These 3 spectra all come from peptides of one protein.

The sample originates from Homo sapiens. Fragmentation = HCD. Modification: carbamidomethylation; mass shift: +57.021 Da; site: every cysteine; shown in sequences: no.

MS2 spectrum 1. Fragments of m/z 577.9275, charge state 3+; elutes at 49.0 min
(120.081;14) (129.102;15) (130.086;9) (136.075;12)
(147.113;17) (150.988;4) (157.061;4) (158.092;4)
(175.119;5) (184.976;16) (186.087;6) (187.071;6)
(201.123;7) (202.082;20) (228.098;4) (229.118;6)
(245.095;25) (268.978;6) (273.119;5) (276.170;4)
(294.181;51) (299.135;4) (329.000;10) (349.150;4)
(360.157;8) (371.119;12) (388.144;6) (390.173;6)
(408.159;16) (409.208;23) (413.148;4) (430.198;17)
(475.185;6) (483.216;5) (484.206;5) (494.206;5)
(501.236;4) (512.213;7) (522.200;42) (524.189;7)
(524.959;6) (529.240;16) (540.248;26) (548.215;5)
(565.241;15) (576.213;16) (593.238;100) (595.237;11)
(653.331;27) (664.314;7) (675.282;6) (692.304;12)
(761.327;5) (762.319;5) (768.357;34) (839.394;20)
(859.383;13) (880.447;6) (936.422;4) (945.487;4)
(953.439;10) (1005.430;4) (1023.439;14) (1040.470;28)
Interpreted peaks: 120.081: imm(F) | 129.102: y1-H2O+ | 130.086: y1-NH3+ | 136.075: imm(Y) | 147.113: y1+ | 158.092: internal NA-CO | 186.087: internal NA | 187.071: internal AD | 201.123: internal DL-CO | 202.082: internal SN | 229.118: internal DL | 245.095: b2+ | 273.119: internal SNA | 276.170: y2-H2O+ | 294.181: y2+ | 349.150: internal YNA | 360.157: internal DLM | 388.144: internal SNAD | 408.159: b3+ | 409.208: y3+ | 475.185: internal DLMD | 494.206: a4+ | 522.200: b4+ | 529.240: b5-CH4SO+ | 540.248: y4+ | 565.241: a5+ | 576.213: b5-NH3+ | 593.238: b5+ | 653.331: y5+ | 664.314: a6+ | 675.282: b6-NH3+ | 692.304: b6+ | 761.327: b7-H2O+ | 762.319: b7-NH3+ | 768.357: y6+ | 839.394: y7+ | 953.439: y8+ | 1023.439: y9-NH3+ | 1040.470: y9+
Assignment: PM(ox)YNAVSNADLMDFK - near certain

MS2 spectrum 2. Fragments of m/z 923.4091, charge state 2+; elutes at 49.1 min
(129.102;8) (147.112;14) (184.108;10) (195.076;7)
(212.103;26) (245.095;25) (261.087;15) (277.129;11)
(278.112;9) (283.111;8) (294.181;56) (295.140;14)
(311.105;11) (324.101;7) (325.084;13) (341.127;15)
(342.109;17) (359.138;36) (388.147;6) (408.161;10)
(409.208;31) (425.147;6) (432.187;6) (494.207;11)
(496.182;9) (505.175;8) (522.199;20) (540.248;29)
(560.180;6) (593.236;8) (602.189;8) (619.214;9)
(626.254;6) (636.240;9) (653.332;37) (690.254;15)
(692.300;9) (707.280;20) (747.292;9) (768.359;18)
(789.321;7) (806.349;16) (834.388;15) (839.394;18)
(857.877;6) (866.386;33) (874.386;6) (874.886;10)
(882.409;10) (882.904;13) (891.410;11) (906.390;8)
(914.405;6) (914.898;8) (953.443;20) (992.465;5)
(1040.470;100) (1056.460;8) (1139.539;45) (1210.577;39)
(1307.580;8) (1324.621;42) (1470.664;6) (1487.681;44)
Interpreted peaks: 129.102: y1-H2O+ | 147.112: y1+ | 184.108: a2+ | 195.076: b2-NH3+ | 212.103: b2+ | 245.095: internal PM(ox) | 278.112: internal YN | 283.111: internal M(ox)Y-CO | 294.181: y2+ | 295.140: b3-CH4SO+ | 311.105: internal M(ox)Y | 341.127: b3-H2O+ | 342.109: b3-NH3+ | 359.138: b3+ | 388.147: internal SNAD | 408.161: internal PM(ox)Y | 409.208: y3+ | 425.147: internal M(ox)YN | 494.207: a4+ | 496.182: internal M(ox)YNA | 505.175: b4-NH3+ | 522.199: b4+ | 540.248: y4+ | 593.236: internal PM(ox)YNA | 619.214: b5-NH3+ | 636.240: b5+ | 653.332: y5+ | 690.254: b6-NH3+ | 707.280: b6+ | 768.359: y6+ | 789.321: b7-NH3+ | 806.349: b7+ | 834.388: y15-CH4SO++ | 839.394: y7+ | 857.877: y15-NH3++ | 866.386: y15++ | 891.410: precursor-CH4SO++ | 914.405: precursor-H2O++ | 914.898: precursor-NH3++ | 953.443: y8+ | 1040.470: y9+ | 1139.539: y10+ | 1210.577: y11+ | 1307.580: y12-NH3+ | 1324.621: y12+ | 1470.664: y13-NH3+ | 1487.681: y13+
Assignment: NPM(ox)YNAVSNADLMDFK - near certain

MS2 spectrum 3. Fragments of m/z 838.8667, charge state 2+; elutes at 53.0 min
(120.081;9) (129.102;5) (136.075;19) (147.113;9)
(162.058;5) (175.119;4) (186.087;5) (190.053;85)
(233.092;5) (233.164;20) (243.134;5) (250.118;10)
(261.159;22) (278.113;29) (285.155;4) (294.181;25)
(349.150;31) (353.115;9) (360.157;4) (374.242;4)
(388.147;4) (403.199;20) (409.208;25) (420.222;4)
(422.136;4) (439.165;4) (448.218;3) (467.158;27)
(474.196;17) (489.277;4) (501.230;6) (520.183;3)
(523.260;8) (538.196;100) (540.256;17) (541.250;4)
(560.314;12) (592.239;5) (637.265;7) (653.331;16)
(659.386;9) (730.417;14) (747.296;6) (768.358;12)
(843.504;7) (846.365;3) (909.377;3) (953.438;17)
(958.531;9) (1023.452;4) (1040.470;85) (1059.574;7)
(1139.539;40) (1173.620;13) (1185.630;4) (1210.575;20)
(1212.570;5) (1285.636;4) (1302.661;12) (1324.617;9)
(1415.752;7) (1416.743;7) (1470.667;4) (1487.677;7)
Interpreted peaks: 120.081: imm(F) | 129.102: y1-H2O+ | 136.075: imm(Y) | 147.113: y1+ | 162.058: a1+ | 186.087: internal NA | 190.053: b1+ | 250.118: internal YN-CO | 278.113: internal YN | 285.155: internal NAV | 294.181: y2+ | 349.150: internal YNA | 353.115: b2+ | 360.157: internal DLM | 388.147: internal SNAD | 409.208: y3+ | 439.165: a3+ | 448.218: internal YNAV | 467.158: b3+ | 474.196: b4-CH4SO+ | 520.183: b4-H2O+ | 538.196: b4+ | 637.265: b5+ | 653.331: y5+ | 768.358: y6+ | 909.377: b8+ | 953.438: y8+ | 1023.452: y9-NH3+ | 1040.470: y9+ | 1139.539: y10+ | 1210.575: y11+ | 1324.617: y12+ | 1470.667: y13-NH3+ | 1487.677: y13+
Assignment: (ac)-M(ox)YNAVSNADLMDFK - near certain

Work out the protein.
Natriuretic peptides A (NPPA, P01160).

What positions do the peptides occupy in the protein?
NPMYNAVSNADLMDFK (26-41), PMYNAVSNADLMDFK (27-41), MYNAVSNADLMDFK (28-41).

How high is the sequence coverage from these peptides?
They cover 11% of the protein, 16 of its 151 residues.